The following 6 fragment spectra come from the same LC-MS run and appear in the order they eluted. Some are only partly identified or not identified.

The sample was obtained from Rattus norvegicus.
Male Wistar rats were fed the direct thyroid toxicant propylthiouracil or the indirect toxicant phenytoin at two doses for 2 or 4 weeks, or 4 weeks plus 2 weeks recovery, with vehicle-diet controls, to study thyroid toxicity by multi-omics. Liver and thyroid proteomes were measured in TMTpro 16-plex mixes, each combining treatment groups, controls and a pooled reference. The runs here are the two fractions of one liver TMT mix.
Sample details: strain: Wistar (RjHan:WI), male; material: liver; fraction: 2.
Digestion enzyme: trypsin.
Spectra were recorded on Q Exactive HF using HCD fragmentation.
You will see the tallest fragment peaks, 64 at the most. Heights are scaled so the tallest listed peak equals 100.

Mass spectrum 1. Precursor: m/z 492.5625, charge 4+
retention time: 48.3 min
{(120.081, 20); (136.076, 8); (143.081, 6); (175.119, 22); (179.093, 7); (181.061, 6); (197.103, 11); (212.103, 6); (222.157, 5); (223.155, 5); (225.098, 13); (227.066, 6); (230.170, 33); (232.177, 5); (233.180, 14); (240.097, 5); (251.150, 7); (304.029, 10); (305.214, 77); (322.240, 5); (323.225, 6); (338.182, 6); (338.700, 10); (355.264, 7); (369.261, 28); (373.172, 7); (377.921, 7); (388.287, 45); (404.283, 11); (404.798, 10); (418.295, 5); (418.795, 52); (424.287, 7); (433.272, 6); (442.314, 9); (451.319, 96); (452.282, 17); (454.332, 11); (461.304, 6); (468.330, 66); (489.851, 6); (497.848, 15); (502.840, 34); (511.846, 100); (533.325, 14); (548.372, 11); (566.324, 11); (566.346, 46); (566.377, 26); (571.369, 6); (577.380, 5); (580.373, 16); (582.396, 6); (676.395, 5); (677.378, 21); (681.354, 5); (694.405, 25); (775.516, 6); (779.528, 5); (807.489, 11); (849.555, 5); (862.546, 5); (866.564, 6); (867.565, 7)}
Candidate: (+304.21)-K(+304.21)VVSHLQDK(+304.21) isolated at M+1 (near certain, 99%)
Elemental formula: C70[13C]21H155N17[15N]6O23; Intensity explained: 59%; Observed mass: 1966.221 Da (M+1 peak)
Matched peaks:
{(120.081, 20) (none); (136.076, 8) (none); (143.081, 6) (none); (175.119, 22) (none); (179.093, 7) (none); (181.061, 6) (none); (197.103, 11) (int SH-CO); (212.103, 6) (none); (222.157, 5) (none); (223.155, 5) (int HL-CO); (225.098, 13) (int SH); (227.066, 6) (none); (230.170, 33) (none); (232.177, 5) (none); (233.180, 14) (none); (240.097, 5) (none); (251.150, 7) (int HL); (304.029, 10) (none); (305.214, 77) (intact tag); (322.240, 5) (none); (323.225, 6) (none); (338.182, 6) (int SHL); (338.700, 10) (y3-H2O^2); (355.264, 7) (none); (369.261, 28) (b1^2); (373.172, 7) (none); (377.921, 7) (none); (388.287, 45) (none); (404.283, 11) (none); (404.798, 10) (none); (418.295, 5) (none); (418.795, 52) (b2^2); (424.287, 7) (none); (433.272, 6) (none); (442.314, 9) (none); (451.319, 96) (y1); (452.282, 17) (none); (454.332, 11) (none); (461.304, 6) (none); (468.330, 66) (b3^2); (489.851, 6) (none); (497.848, 15) (none); (502.840, 34) (b4-H2O^2); (511.846, 100) (b4^2); (533.325, 14) (none); (548.372, 11) (none); (566.324, 11) (none); (566.346, 46) (y2); (566.377, 26) (none); (571.369, 6) (b5-H2O^2); (577.380, 5) (none); (580.373, 16) (b5^2); (582.396, 6) (none); (676.395, 5) (y3-H2O); (677.378, 21) (y3-NH3); (681.354, 5) (none); (694.405, 25) (y3); (775.516, 6) (none); (779.528, 5) (none); (807.489, 11) (y4); (849.555, 5) (none); (862.546, 5) (none); (866.564, 6) (none); (867.565, 7) (none)}

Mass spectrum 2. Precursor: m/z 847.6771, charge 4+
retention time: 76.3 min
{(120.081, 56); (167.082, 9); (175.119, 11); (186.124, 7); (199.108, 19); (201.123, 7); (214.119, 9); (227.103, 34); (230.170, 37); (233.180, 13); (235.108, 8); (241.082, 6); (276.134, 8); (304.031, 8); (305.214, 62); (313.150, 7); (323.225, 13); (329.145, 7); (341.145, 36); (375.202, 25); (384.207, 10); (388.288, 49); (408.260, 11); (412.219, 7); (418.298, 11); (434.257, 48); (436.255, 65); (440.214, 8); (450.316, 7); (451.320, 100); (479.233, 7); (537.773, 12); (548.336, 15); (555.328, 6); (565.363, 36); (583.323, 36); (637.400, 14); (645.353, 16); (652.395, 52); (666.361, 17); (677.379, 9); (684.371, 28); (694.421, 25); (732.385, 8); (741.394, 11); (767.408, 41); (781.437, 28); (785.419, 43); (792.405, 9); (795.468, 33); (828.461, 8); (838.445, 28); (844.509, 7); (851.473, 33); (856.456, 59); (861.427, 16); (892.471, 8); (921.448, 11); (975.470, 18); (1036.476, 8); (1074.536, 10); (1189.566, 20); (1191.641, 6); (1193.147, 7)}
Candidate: (+304.21)-MFTTAPENVDK(+304.21)EDEDFQESNK(+304.21) isolated at M+1 (very likely, 85%)
Elemental formula: C128[13C]21H231N29[15N]6O51S; Intensity explained: 61%; Observed mass: 3386.679 Da (M+1 peak)
Matched peaks:
{(120.081, 56) (Imm-F); (167.082, 9) (none); (175.119, 11) (none); (186.124, 7) (int NV-CO); (199.108, 19) (int PE-CO); (201.123, 7) (none); (214.119, 9) (int NV); (227.103, 34) (int PE); (230.170, 37) (none); (233.180, 13) (none); (235.108, 8) (none); (241.082, 6) (none); (276.134, 8) (int FQ); (304.031, 8) (none); (305.214, 62) (intact tag); (313.150, 7) (none); (323.225, 13) (none); (329.145, 7) (int NVD); (341.145, 36) (int PEN); (375.202, 25) (none); (384.207, 10) (none); (388.288, 49) (none); (408.260, 11) (a1); (412.219, 7) (none); (418.298, 11) (none); (434.257, 48) (none); (436.255, 65) (b1); (440.214, 8) (int PENV); (450.316, 7) (none); (451.320, 100) (y1); (479.233, 7) (none); (537.773, 12) (none); (548.336, 15) (y2-NH3); (555.328, 6) (a2); (565.363, 36) (y2); (583.323, 36) (b2); (637.400, 14) (none); (645.353, 16) (none); (652.395, 52) (y3); (666.361, 17) (b3-H2O); (677.379, 9) (int DK(+304.21)E); (684.371, 28) (b3); (694.421, 25) (none); (732.385, 8) (none); (741.394, 11) (none); (767.408, 41) (b4-H2O); (781.437, 28) (y4); (785.419, 43) (b4); (792.405, 9) (int DK(+304.21)ED); (795.468, 33) (none); (828.461, 8) (a5); (838.445, 28) (b5-H2O); (844.509, 7) (none); (851.473, 33) (none); (856.456, 59) (b5); (861.427, 16) (none); (892.471, 8) (y5-NH3); (921.448, 11) (none); (975.470, 18) (none); (1036.476, 8) (none); (1074.536, 10) (none); (1189.566, 20) (none); (1191.641, 6) (none); (1193.147, 7) (none)}

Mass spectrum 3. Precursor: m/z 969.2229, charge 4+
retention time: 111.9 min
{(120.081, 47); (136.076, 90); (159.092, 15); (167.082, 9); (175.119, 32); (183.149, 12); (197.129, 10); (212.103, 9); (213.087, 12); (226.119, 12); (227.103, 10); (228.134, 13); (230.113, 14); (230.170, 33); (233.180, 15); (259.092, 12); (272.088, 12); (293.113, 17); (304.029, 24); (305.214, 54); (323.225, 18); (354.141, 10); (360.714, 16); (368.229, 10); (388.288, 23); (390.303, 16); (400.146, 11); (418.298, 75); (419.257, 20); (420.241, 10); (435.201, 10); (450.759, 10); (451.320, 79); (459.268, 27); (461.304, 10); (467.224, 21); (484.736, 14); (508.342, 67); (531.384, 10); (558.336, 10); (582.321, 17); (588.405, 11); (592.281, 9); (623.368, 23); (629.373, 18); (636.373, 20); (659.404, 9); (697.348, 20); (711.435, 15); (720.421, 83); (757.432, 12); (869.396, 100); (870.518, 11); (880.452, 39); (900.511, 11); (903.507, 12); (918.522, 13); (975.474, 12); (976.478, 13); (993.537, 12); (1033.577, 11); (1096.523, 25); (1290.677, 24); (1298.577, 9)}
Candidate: (+304.21)-NYDGDVQSDSVAQGYGSLGMMTSVLIC(+57.02)PDGK(+304.21) isolated at M+1 (very likely, 90%)
Elemental formula: C152[13C]14H264N38[15N]4O57S3; Intensity explained: 47%; Observed mass: 3872.862 Da (M+1 peak)
Matched peaks:
{(120.081, 47) (none); (136.076, 90) (Imm-Y); (159.092, 15) (none); (167.082, 9) (none); (175.119, 32) (none); (183.149, 12) (none); (197.129, 10) (none); (212.103, 9) (none); (213.087, 12) (int PD); (226.119, 12) (none); (227.103, 10) (none); (228.134, 13) (int VQ); (230.113, 14) (none); (230.170, 33) (none); (233.180, 15) (none); (259.092, 12) (none); (272.088, 12) (none); (293.113, 17) (none); (304.029, 24) (none); (305.214, 54) (intact tag); (323.225, 18) (none); (354.141, 10) (none); (360.714, 16) (y4^2); (368.229, 10) (none); (388.288, 23) (none); (390.303, 16) (none); (400.146, 11) (none); (418.298, 75) (none); (419.257, 20) (b1); (420.241, 10) (none); (435.201, 10) (none); (450.759, 10) (none); (451.320, 79) (y1); (459.268, 27) (none); (461.304, 10) (none); (467.224, 21) (none); (484.736, 14) (none); (508.342, 67) (y2); (531.384, 10) (none); (558.336, 10) (none); (582.321, 17) (b2); (588.405, 11) (none); (592.281, 9) (none); (623.368, 23) (y3); (629.373, 18) (none); (636.373, 20) (none); (659.404, 9) (none); (697.348, 20) (b3); (711.435, 15) (none); (720.421, 83) (y4); (757.432, 12) (none); (869.396, 100) (b5); (870.518, 11) (none); (880.452, 39) (y5); (900.511, 11) (none); (903.507, 12) (none); (918.522, 13) (none); (975.474, 12) (none); (976.478, 13) (none); (993.537, 12) (y6); (1033.577, 11) (none); (1096.523, 25) (b7); (1290.677, 24) (none); (1298.577, 9) (b9)}

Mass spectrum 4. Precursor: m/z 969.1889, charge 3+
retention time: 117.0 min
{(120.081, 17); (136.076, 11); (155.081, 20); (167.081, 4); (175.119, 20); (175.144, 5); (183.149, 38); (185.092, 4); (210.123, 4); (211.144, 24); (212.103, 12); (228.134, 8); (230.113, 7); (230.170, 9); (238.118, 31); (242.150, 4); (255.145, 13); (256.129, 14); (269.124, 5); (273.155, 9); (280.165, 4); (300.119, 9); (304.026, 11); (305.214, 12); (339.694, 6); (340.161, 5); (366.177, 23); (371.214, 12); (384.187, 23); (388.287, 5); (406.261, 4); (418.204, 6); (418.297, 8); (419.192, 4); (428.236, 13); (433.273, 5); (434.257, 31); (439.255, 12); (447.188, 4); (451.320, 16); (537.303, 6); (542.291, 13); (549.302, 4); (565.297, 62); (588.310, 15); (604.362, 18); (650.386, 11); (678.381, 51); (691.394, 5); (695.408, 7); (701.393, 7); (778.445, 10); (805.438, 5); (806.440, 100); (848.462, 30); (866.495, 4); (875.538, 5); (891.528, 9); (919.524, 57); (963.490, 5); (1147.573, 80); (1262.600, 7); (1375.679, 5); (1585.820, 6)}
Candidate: (+304.21)-EMIQLP(+15.99)GTQPILDPSDFLGLQDR isolated at M+2 (very likely, 85%); else (+304.21)-EMIQLPGTQP(+15.99)ILDPSDFLGLQDR isolated at M+2 (long shot, 5%)
Elemental formula: C122[13C]7H208N30[15N]2O41S; Intensity explained: 70%; Observed mass: 2904.545 Da (M+2 peak)
Matched peaks, taking the likeliest candidate:
{(120.081, 17) (Imm-F); (136.076, 11) (none); (155.081, 20) (none); (167.081, 4) (int PS-H2O); (175.119, 20) (y1); (175.144, 5) (none); (183.149, 38) (int PI-CO); (185.092, 4) (int PS); (210.123, 4) (none); (211.144, 24) (int PI); (212.103, 12) (int TQ-H2O); (228.134, 8) (none); (230.113, 7) (int TQ); (230.170, 9) (none); (238.118, 31) (none); (242.150, 4) (int IQ); (255.145, 13) (none); (256.129, 14) (none); (269.124, 5) (none); (273.155, 9) (none); (280.165, 4) (none); (300.119, 9) (int DPS); (304.026, 11) (none); (305.214, 12) (intact tag); (339.694, 6) (none); (340.161, 5) (none); (366.177, 23) (none); (371.214, 12) (none); (384.187, 23) (int GTQP); (388.287, 5) (none); (406.261, 4) (a1); (418.204, 6) (y3); (418.297, 8) (none); (419.192, 4) (none); (428.236, 13) (none); (433.273, 5) (none); (434.257, 31) (b1); (439.255, 12) (int PILD); (447.188, 4) (int PSDF); (451.320, 16) (none); (537.303, 6) (a2); (542.291, 13) (none); (549.302, 4) (none); (565.297, 62) (b2); (588.310, 15) (y5); (604.362, 18) (none); (650.386, 11) (a3); (678.381, 51) (b3); (691.394, 5) (none); (695.408, 7) (none); (701.393, 7) (y6); (778.445, 10) (a4); (805.438, 5) (none); (806.440, 100) (b4); (848.462, 30) (y7); (866.495, 4) (none); (875.538, 5) (none); (891.528, 9) (a5); (919.524, 57) (b5); (963.490, 5) (y8); (1147.573, 80) (y10); (1262.600, 7) (y11); (1375.679, 5) (y12); (1585.820, 6) (y14)}

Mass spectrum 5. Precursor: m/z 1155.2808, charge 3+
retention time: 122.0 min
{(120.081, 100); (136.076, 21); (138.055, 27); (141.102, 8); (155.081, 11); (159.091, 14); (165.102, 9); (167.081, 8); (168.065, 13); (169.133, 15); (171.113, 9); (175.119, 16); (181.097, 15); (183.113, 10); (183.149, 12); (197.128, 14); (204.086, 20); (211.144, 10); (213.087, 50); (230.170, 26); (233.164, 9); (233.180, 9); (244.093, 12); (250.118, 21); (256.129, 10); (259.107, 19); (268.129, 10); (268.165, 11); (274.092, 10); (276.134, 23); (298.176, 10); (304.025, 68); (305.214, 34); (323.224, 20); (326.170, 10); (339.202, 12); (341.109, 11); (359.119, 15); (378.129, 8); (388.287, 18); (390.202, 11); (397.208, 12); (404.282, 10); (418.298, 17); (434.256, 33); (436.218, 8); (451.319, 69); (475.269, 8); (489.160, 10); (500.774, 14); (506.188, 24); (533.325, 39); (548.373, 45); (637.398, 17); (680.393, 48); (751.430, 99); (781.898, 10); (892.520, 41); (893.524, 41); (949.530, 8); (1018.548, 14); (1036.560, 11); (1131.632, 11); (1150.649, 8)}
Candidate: (+304.21)-EVFAPTSIFQDDFIIPDISEPGTWK(+304.21) isolated at M+3 (very likely, 90%)
Elemental formula: C150[13C]14H244N30[15N]4O47; Intensity explained: 48%; Observed mass: 3462.821 Da (M+3 peak)
Matched peaks:
{(120.081, 100) (Imm-F); (136.076, 21) (none); (138.055, 27) (none); (141.102, 8) (none); (155.081, 11) (none); (159.091, 14) (Imm-W); (165.102, 9) (none); (167.081, 8) (none); (168.065, 13) (none); (169.133, 15) (none); (171.113, 9) (none); (175.119, 16) (none); (181.097, 15) (none); (183.113, 10) (none); (183.149, 12) (none); (197.128, 14) (none); (204.086, 20) (none); (211.144, 10) (none); (213.087, 50) (none); (230.170, 26) (none); (233.164, 9) (none); (233.180, 9) (none); (244.093, 12) (none); (250.118, 21) (none); (256.129, 10) (int PGT); (259.107, 19) (none); (268.129, 10) (none); (268.165, 11) (none); (274.092, 10) (none); (276.134, 23) (none); (298.176, 10) (none); (304.025, 68) (none); (305.214, 34) (intact tag); (323.224, 20) (none); (326.170, 10) (int IPD); (339.202, 12) (none); (341.109, 11) (none); (359.119, 15) (int QDD); (378.129, 8) (int DDF); (388.287, 18) (none); (390.202, 11) (none); (397.208, 12) (none); (404.282, 10) (none); (418.298, 17) (none); (434.256, 33) (b1); (436.218, 8) (none); (451.319, 69) (y1); (475.269, 8) (none); (489.160, 10) (none); (500.774, 14) (none); (506.188, 24) (int FQDD); (533.325, 39) (b2); (548.373, 45) (none); (637.398, 17) (y2); (680.393, 48) (b3); (751.430, 99) (b4); (781.898, 10) (none); (892.520, 41) (y5); (893.524, 41) (y5 M+1); (949.530, 8) (b6); (1018.548, 14) (b7-H2O); (1036.560, 11) (b7); (1131.632, 11) (b8-H2O); (1150.649, 8) (none)}

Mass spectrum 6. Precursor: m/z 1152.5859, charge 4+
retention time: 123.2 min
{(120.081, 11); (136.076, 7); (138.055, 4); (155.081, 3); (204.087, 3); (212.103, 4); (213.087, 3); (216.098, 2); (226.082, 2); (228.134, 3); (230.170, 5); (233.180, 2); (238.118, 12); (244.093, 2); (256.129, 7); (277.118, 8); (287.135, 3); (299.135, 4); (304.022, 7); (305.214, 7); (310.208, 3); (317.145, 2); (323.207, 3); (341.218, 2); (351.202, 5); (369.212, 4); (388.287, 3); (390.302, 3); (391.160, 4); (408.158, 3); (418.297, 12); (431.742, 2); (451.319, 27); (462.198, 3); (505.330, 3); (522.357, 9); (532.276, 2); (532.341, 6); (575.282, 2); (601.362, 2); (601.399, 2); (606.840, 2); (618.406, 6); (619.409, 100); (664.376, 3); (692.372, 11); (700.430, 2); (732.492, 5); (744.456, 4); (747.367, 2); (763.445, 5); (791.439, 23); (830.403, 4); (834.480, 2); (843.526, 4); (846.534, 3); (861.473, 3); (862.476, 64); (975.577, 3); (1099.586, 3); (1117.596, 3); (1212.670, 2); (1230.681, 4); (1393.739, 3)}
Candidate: (+304.21)-INC(+57.02)VAPGTIYSQTAVDNYGELGQTMFEM(+15.99)AFENIPAK(+304.21) isolated at M+3 (toss-up, 50%); else (+304.21)-INC(+57.02)VAPGTIYSQTAVDNYGELGQTM(+15.99)FEMAFENIPAK(+304.21) isolated at M+3 (long shot, 30%)
Observed mass: 4606.314 Da (M+3 peak)
Matched peaks, taking the likeliest candidate:
{(120.081, 11) (Imm-F); (136.076, 7) (Imm-Y); (138.055, 4) (none); (155.081, 3) (int PG); (204.087, 3) (none); (212.103, 4) (none); (213.087, 3) (none); (216.098, 2) (int SQ); (226.082, 2) (int EN-H2O); (228.134, 3) (int NI); (230.170, 5) (none); (233.180, 2) (none); (238.118, 12) (int PGT-H2O); (244.093, 2) (int EN); (256.129, 7) (int PGT); (277.118, 8) (int FE); (287.135, 3) (int GQT); (299.135, 4) (int SQT-H2O); (304.022, 7) (none); (305.214, 7) (intact tag); (310.208, 3) (y3^2); (317.145, 2) (int SQT); (323.207, 3) (none); (341.218, 2) (none); (351.202, 5) (none); (369.212, 4) (int PGTI); (388.287, 3) (none); (390.302, 3) (a1); (391.160, 4) (int FEN); (408.158, 3) (int MFE); (418.297, 12) (b1); (431.742, 2) (none); (451.319, 27) (y1); (462.198, 3) (int AFEN); (505.330, 3) (y2-NH3); (522.357, 9) (y2); (532.276, 2) (int PGTIY); (532.341, 6) (b2); (575.282, 2) (none); (601.362, 2) (none); (601.399, 2) (y3-H2O); (606.840, 2) (none); (618.406, 6) (none); (619.409, 100) (y3); (664.376, 3) (a3); (692.372, 11) (b3); (700.430, 2) (none); (732.492, 5) (y4); (744.456, 4) (none); (747.367, 2) (none); (763.445, 5) (a4); (791.439, 23) (b4); (830.403, 4) (none); (834.480, 2) (a5); (843.526, 4) (none); (846.534, 3) (y5); (861.473, 3) (none); (862.476, 64) (b5); (975.577, 3) (y6); (1099.586, 3) (b8-H2O); (1117.596, 3) (b8); (1212.670, 2) (b9-H2O); (1230.681, 4) (b9); (1393.739, 3) (b10)}